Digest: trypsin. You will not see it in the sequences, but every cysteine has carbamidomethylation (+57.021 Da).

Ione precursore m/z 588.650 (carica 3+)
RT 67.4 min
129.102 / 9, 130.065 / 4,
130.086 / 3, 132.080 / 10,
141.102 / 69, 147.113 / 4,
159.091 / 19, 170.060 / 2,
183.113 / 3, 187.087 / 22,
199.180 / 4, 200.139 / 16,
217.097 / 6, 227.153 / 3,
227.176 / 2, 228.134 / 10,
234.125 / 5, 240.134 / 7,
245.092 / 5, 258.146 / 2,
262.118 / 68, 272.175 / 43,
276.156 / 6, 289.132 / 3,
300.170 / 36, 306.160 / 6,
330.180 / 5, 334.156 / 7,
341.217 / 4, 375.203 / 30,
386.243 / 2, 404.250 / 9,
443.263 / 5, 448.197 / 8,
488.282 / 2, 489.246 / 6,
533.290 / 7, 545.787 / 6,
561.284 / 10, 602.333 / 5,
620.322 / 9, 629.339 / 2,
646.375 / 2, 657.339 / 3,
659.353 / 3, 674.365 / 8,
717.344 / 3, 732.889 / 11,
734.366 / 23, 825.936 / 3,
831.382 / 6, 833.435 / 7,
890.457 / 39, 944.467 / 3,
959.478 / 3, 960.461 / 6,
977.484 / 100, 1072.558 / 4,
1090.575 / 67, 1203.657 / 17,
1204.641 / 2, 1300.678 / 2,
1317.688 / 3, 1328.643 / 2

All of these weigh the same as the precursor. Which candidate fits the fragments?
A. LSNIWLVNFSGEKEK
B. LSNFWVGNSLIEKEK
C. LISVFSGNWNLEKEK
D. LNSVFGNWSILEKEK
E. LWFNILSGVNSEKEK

E, LWFNILSGVNSEKEK. b and y ions matched to peaks: 5 for A, 6 for B, 7 for C, 9 for D and 21 for E.

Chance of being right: 99%
Annotated peaks: 129.10 y(1)-H2O+; 130.09 y(1)-NH3+; 147.11 y(1)+; 159.09 immonium W; 199.18 internal IL-CO; 200.14 internal NI-CO; 227.18 internal IL; 228.13 internal NI; 234.13 internal FN-CO; 258.15 y(2)-H2O+; 262.12 internal FN; 272.18 a(2)+; 276.16 y(2)+; 300.17 b(2)+; 306.16 internal WF-CO; 334.16 internal WF; 341.22 internal NIL; 375.20 internal FNI; 386.24 y(3)-H2O+; 404.25 y(3)+; 448.20 internal WFN; 488.28 internal FNIL; 489.25 y(9)++; 533.29 y(4)+; 545.79 y(10)++; 561.28 b(4)+; 602.33 y(11)++; 620.32 y(5)+; 646.38 a(5)+; 657.34 b(5)-NH3+; 659.35 y(12)++; 674.37 b(5)+; 717.34 y(6)-NH3+; 732.89 y(13)++; 734.37 y(6)+; 825.94 y(14)++; 833.44 y(7)+; 890.46 y(8)+; 959.48 y(9)-H2O+; 960.46 y(9)-NH3+; 977.48 y(9)+; 1072.56 y(10)-H2O+; 1090.58 y(10)+; 1203.66 y(11)+; 1300.68 y(12)-NH3+; 1317.69 y(12)+